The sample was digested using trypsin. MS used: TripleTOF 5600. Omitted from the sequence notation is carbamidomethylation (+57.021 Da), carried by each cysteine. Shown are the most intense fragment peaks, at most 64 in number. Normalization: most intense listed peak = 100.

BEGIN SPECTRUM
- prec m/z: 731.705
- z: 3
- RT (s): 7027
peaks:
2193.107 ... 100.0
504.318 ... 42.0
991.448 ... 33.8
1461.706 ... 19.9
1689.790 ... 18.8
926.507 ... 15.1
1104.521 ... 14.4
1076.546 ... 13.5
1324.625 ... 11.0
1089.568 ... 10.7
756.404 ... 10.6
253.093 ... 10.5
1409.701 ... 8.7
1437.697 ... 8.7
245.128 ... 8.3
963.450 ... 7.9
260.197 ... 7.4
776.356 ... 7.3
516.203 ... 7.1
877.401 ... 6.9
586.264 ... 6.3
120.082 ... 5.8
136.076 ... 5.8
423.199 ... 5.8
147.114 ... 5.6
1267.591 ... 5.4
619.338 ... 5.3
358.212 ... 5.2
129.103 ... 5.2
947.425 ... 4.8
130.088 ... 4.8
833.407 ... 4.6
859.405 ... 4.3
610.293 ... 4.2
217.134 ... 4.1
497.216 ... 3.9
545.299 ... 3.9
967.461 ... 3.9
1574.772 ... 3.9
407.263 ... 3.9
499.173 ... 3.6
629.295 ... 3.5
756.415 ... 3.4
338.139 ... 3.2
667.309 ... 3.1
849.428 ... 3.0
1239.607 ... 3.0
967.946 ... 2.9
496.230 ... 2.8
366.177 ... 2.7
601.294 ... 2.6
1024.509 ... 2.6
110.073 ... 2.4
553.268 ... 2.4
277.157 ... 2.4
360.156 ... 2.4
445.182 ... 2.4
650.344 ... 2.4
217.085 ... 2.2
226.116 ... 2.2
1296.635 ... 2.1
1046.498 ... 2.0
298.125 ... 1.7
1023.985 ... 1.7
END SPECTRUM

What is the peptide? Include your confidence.
DEDRIFTNLYGLHDPFLK - 99%

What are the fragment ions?
ion	m/z
imm. H	110.073
imm. F	120.082
y(1)-H2O	129.103
y(1)-NH3	130.088
imm. Y	136.076
y(1)	147.114
a(2)	217.085
internal PF-CO	217.134
internal PF	245.128
internal HD	253.093
y(2)	260.197
internal LY	277.157
internal PFL	358.212
internal DPF	360.156
internal LHD	366.177
y(3)	407.263
internal GLHD	423.199
b(8) 2+	496.230
internal HDPF	497.216
b(4)-NH3	499.173
y(4)	504.318
b(4)	516.203
y(9) 2+	545.299
a(5)	601.294
y(5)	619.338
b(5)	629.295
y(11)-NH3 2+	650.344
y(6)	756.404
b(6)	776.356
b(7)-H2O	859.405
b(7)	877.401
y(8)	926.507
a(8)	963.450
b(16) 2+	967.461
b(8)	991.448
b(17) 2+	1023.985
y(9)	1089.568
b(9)	1104.521
a(10)	1239.607
b(10)	1267.591
b(11)	1324.625
a(12)	1409.701
b(12)	1437.697
b(13)	1574.772
b(14)	1689.790
prec	2193.107

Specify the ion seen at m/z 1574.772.
The ion at m/z 1574.772 is b(13), corresponding to the first 13 residues (DEDRIFTNLYGLH), charge 1+.